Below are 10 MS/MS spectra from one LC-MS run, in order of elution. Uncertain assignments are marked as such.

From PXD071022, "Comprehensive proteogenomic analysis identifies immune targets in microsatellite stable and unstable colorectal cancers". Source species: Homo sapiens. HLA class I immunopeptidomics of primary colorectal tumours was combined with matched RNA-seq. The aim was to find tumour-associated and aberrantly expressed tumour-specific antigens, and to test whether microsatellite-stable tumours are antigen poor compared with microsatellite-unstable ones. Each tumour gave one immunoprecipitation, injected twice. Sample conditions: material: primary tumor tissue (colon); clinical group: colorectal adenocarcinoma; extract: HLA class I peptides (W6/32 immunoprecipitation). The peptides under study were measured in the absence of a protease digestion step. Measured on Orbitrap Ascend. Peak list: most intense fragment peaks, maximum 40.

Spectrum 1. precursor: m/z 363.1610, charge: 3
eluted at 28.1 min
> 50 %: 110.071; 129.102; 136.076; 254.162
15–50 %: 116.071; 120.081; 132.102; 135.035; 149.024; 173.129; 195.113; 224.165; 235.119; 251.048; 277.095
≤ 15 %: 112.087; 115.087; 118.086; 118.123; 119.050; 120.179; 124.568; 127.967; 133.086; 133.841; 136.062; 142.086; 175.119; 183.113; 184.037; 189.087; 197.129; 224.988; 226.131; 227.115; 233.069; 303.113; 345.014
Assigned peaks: nothing assigned
Matches: unknown

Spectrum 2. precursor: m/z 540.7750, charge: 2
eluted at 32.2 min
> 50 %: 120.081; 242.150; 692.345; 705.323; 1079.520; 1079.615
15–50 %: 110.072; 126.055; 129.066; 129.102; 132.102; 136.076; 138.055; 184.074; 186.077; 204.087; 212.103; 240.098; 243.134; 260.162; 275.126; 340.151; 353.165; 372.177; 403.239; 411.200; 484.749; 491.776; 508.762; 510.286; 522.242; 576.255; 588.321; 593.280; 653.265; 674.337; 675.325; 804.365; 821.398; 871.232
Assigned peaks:
mz,ion
132.102,y1 +I
260.162,y2 +Q
522.242,b4
593.280,b5 +A
692.345,b6 +V
821.398,b7 +E
411.200,b7 2+
242.150,y2-H2O
243.134,y2-NH3
372.177,y3-NH3
576.255,b5-NH3
674.337,b6-H2O
675.325,b6-NH3
804.365,b7-NH3
110.072,imm(H)
Matches: {"QHQQAVEQI": "98%"}
Elemental formula: C45H73N15O16 | Explained intensity: 39% | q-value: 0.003 | Residues whose order the peaks leave open: Q1-Q4

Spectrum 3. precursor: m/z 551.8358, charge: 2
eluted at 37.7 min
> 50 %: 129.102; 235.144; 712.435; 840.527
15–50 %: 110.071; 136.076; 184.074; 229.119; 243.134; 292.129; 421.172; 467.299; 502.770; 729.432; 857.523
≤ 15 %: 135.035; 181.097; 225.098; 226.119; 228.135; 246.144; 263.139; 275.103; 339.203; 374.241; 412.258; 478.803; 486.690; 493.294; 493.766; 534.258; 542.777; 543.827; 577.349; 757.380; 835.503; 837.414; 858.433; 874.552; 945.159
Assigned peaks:
mz,ion
246.144,y2 +QV
374.241,y3 +K
712.435,y6 +PQI
840.527,y7 +K
263.139,b2 +YV
729.432,b6
857.523,b7 +K
493.294,b8 2+ +Q
228.135,y2-H2O
229.119,y2-NH3
412.258,y7-NH3 2+
235.144,a2
226.119,internal-PQ
339.203,internal-PQI
467.299,internal-KPQI
136.076,imm(Y)
Matches: {"YVKPQIKQV": "90%"}
Elemental formula: C52H87N13O13 | Explained intensity: 55% | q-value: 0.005 | Residues whose order the peaks leave open: Y1-V2, P4-I6

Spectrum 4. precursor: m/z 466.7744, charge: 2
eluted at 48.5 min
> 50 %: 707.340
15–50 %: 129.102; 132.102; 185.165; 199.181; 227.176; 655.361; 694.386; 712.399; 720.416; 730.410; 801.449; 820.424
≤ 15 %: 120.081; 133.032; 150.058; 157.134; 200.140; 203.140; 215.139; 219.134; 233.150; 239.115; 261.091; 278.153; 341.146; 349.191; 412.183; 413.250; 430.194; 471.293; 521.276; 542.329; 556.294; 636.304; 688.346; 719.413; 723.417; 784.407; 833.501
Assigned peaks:
mz,ion
132.102,y1 +L
203.140,y2 +A
471.293,b5
542.329,b6 +A
730.410,b8 +TS
801.449,b9 +A
712.399,b8-H2O
Matches: {"KSIAAATSAL": "90%"}
Elemental formula: C40H73N11O14 | Explained intensity: 17% | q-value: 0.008 | Residues whose order the peaks leave open: K1-A5, T7-S8
Another precursor seems to contribute: ILADATAKM [z=2] - y1 150.058, b2 227.176, y2 278.153, y3 349.191, y5 521.276, y6 636.304, y7 707.340, y8 820.424

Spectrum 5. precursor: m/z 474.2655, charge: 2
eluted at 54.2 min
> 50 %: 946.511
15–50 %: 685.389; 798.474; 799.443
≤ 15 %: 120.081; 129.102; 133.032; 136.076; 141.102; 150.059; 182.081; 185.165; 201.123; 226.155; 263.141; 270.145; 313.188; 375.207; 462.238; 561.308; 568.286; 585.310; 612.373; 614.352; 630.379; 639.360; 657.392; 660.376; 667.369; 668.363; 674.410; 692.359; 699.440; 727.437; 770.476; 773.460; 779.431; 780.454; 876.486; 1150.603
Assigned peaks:
mz,ion
150.059,y1 +M
375.207,y3 +PK
462.238,y4 +S
561.308,y5 +V
660.376,y6 +V
773.460,y7 +I
798.474,b8
270.145,b3-H2O
770.476,a8
Matches: {"SSIVVSPKM": "99%"}
Elemental formula: C41H74N10O13S | Explained intensity: 19% | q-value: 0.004 | Residues whose order the peaks leave open: P7-K8

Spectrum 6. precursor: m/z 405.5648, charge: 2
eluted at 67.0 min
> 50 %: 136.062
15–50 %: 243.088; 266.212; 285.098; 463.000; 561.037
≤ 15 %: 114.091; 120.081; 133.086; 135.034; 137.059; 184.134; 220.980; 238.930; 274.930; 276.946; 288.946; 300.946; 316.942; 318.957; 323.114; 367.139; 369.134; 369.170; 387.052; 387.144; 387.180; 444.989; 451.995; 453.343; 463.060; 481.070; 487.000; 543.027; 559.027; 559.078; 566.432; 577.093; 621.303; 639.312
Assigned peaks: nothing assigned
Matches: no reliable match

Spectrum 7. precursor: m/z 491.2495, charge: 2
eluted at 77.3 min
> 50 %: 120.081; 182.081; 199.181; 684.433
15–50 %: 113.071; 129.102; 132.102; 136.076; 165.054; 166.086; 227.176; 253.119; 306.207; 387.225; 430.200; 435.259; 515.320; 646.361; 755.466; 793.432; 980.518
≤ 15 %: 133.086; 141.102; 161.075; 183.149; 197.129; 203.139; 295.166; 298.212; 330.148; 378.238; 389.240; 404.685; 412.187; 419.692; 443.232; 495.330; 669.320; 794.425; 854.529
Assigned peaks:
mz,ion
132.102,y1 +L
387.225,y4 +PGT
515.320,y5 +K
646.361,y6 +M
793.432,y7 +F
161.075,a2
120.081,imm(F)
Matches: {"GMFMKPGTL": "98%"}
Elemental formula: C44H72N10O11S2 | Explained intensity: 20% | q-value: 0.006 | Residues whose order the peaks leave open: G1-M2, P6-T8
Another precursor seems to contribute: ILAPVVKEI [z=2] - b2 227.176, b3 298.212, y3 389.240, y6 684.433, y7 755.466

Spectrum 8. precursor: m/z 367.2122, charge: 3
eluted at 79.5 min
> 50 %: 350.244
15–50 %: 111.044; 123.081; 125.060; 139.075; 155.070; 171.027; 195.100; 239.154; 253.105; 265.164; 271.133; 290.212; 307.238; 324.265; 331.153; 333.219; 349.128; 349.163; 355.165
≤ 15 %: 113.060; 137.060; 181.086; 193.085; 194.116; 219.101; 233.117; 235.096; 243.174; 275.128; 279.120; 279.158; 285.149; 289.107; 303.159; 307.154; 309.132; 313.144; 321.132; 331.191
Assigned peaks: nothing assigned
Matches: none found

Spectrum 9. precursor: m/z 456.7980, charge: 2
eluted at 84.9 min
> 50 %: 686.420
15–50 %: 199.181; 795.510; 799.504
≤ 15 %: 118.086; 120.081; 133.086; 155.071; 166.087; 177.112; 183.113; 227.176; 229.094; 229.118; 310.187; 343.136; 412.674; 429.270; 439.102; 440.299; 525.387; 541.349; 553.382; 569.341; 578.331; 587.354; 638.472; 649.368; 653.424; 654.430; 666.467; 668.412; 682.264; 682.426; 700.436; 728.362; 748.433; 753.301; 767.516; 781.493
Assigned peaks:
mz,ion
118.086,y1 +V
686.420,y6
799.504,y7 +I
227.176,b2 +II
440.299,b4 +GR
553.382,b5 +L
666.467,b6 +L
795.510,b7 +E
229.118,y2-H2O
668.412,y6-H2O
781.493,y7-H2O
199.181,a2
525.387,a5
638.472,a6
767.516,a7
Matches: {"IIGRLLEV": "95%"}
Elemental formula: C42H77N11O11 | Explained intensity: 74% | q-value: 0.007 | Residues whose order the peaks leave open: G3-R4

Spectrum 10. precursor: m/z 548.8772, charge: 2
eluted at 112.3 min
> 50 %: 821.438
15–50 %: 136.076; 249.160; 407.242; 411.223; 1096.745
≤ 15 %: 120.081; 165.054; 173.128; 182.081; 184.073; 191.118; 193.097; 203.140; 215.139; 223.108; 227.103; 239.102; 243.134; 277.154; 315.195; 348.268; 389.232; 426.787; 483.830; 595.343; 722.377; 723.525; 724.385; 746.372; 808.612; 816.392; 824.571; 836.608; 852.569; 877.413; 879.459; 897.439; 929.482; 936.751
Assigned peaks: nothing assigned
Matches: unassigned